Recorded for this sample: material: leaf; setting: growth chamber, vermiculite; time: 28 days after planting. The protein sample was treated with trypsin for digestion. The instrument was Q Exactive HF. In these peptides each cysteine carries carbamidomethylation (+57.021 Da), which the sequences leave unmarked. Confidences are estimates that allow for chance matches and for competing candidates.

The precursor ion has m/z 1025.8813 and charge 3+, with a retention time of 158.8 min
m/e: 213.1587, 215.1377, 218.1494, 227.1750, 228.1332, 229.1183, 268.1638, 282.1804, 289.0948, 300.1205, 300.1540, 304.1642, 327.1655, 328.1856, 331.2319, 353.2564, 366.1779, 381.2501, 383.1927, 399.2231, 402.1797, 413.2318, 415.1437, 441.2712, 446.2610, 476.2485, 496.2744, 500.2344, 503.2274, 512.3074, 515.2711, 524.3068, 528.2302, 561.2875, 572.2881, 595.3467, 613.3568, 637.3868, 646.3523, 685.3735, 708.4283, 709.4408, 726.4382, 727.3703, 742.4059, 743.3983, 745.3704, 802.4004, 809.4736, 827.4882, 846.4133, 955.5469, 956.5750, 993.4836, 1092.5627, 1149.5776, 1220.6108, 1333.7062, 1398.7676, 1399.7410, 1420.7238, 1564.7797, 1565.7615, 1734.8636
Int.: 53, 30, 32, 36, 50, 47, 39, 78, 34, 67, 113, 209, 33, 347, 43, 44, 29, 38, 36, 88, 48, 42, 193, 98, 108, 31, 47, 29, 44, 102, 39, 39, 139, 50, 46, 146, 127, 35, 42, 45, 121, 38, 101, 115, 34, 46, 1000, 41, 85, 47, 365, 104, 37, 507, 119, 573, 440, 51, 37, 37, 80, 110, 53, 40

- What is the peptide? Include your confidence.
  IVDLATLTGACIIGLGSSIAGVFTPSDDLAK
Reliability: 99%

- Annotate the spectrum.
  213.1587 → b2
215.1377 → internal-TL
218.1494 → y2
227.1750 → internal-II
228.1332 → internal-GLG
229.1183 → internal-DL
289.0948 → internal-GAC
300.1205 → internal-PSD
300.1540 → internal-DLA
304.1642 → internal-GVF
328.1856 → b3
331.2319 → y3
399.2231 → internal-VDLA
402.1797 → internal-GACI
415.1437 → internal-PSDD
441.2712 → b4
446.2610 → y4
512.3074 → b5
528.2302 → internal-PSDDL
561.2875 → y5
595.3467 → b6-18
613.3568 → b6
708.4283 → b7-18
726.4382 → b7
727.3703 → y7-18
745.3704 → y7
809.4736 → b8-18
827.4882 → b8
846.4133 → y8
955.5469 → b10
993.4836 → y9
1092.5627 → y10
1149.5776 → y11
1220.6108 → y12
1333.7062 → y13
1398.7676 → b14
1420.7238 → y14
1564.7797 → y16
1734.8636 → y18

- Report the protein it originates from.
  Cytosol aminopeptidase domain-containing protein (LOC100808230, I1N7G4), residues 458 to 488.

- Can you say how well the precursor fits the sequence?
  Calc. m/z 1025.8809, error +0.4 ppm.

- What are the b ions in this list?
  b2, b3, b4, b5, b6, b7, b8, b10 and b14.